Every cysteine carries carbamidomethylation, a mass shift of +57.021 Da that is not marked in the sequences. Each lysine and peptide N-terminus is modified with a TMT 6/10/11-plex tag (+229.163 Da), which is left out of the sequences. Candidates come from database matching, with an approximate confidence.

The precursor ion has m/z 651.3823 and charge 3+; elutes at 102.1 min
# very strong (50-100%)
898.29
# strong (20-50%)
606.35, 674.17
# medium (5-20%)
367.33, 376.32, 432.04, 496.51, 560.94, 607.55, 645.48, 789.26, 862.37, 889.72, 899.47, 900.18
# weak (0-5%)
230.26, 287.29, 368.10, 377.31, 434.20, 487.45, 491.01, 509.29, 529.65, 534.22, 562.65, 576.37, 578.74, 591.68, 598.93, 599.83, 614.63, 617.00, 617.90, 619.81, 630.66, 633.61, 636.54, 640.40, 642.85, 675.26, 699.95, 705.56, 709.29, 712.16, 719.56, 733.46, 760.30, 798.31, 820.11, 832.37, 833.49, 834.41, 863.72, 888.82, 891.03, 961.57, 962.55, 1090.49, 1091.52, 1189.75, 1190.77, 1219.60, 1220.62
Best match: GFGDLLEEEKK
Confidence: very strong
Other contenders: none
Mods: only the fixed ones | Molecular formula: C80[13C]12H149N16[15N]3O26 | Theoretical neutral mass: 1951.1235 Da | Precursor error: +0.8 ppm | Matched intensity: 41% | Taxon: Paratrimastix pyriformis | Residues the ladder does not order: G3-D4
Peak annotations:
376.32: y1
367.33: y2^2+
862.37: y3
432.04: y3^2+
496.51: y4^2+
560.94: y5^2+
674.17: y7^2+
760.30: y9^2+
833.49: y10^2+
606.35: b4
719.56: b5
832.37: b6
961.57: b7
1090.49: b8
789.26: b10^2+
645.48: precursor-H2O^3+
377.31: y1 13C
607.55: b4 13C
962.55: b7 13C
1091.52: b8 13C

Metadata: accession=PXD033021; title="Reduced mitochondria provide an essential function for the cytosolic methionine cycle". The material is from Paratrimastix pyriformis. Recorded for this sample: material: cells; tmt channels: differential centrifugation subcellular fractions (LOPIT). Peptides were generated by digestion with trypsin. Instrument: Orbitrap Fusion, CID. Fragment m/z values are accurate only to about 0.5.